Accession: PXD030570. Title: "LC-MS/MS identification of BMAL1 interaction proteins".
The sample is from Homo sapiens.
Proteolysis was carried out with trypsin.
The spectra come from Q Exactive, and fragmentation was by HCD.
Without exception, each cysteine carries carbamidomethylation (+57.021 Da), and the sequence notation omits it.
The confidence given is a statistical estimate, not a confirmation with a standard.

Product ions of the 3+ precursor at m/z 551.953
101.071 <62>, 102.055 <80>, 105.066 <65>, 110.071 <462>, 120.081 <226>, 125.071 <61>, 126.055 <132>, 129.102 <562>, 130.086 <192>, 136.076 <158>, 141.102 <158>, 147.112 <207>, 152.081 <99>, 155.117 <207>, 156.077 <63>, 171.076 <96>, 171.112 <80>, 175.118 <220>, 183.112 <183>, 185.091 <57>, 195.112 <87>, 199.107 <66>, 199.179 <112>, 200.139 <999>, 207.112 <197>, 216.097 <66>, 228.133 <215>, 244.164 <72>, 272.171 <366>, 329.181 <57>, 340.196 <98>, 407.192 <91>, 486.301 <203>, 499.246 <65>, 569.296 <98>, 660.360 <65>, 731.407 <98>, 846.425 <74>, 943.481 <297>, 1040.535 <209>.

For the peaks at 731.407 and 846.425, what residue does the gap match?
A gap of 115.018 fits aspartate (D), residue mass 115.027.

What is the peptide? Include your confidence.
NITSTPPPDASSPGGKK, probability 99%

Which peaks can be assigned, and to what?
y1-H2O: 129.102
y1-NH3: 130.086
y1: 147.112
int. TP-CO: 171.112
int. SP: 185.091
int. PP: 195.112
int. TP: 199.107
a2: 200.139
b2: 228.133
b3: 329.181
int. PGGK: 340.196
int. PPPD: 407.192
y5: 486.301
b5-H2O: 499.246
y12++: 569.296
y7: 660.360
y8: 731.407
y9: 846.425
y10: 943.481
y11: 1040.535

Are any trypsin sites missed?
Number missed: 1, directly after K16.

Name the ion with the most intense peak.
The peak at m/z 200.139 comes from a2, that is, the first 2 residues (NI), charge 1+, minus CO.

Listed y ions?
y1, y5, y7, y8, y9, y10, y11 and y12.

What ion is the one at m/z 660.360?
m/z 660.360 is labelled y7, which refers to the last 7 residues (SSPGGKK), charge 1+.